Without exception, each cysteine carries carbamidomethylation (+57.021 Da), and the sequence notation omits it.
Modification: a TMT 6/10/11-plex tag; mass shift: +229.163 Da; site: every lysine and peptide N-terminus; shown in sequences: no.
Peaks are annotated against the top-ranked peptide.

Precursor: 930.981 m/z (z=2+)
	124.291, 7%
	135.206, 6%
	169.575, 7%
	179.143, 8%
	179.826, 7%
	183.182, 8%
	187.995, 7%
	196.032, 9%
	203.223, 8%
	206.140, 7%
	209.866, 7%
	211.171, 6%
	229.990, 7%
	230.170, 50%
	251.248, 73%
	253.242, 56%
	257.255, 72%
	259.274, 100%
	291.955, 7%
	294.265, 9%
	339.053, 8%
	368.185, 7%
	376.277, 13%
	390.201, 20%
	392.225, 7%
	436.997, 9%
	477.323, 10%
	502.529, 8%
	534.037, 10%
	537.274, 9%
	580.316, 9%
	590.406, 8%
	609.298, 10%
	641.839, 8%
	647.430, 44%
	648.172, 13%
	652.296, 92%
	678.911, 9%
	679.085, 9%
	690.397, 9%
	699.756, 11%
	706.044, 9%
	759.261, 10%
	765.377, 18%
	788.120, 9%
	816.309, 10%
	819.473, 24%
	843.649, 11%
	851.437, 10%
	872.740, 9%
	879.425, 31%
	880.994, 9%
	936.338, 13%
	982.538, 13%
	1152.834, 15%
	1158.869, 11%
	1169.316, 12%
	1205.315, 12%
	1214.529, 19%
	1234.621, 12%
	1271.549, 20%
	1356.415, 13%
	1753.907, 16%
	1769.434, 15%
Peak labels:
376.277,y1+
477.323,y2+
590.406,y3+
647.430,y4+
819.473,y6+
982.538,y7+
390.201,b1+
537.274,b2+
652.296,b3+
765.377,b4+
879.425,b5+
1214.529,b8+
1271.549,b9+
230.170,intact tag
Putative IDs:
1) CFDINYGN(+0.98)GITK | 99%
Chemical formula: C77[13C]8H131N17[15N]2O25S; Bonds covered: 10 of 11; Precursor neutral mass: 1859.947 Da; Residues the ladder does not order: G7-N8

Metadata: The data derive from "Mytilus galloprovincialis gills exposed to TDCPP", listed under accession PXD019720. In terms of species, the sample is from Mytilus galloprovincialis. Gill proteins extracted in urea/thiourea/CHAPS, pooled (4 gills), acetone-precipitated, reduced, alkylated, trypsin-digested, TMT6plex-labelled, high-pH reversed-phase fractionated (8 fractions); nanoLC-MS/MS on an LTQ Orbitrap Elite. Protease: trypsin. Instrument | LTQ Orbitrap Elite.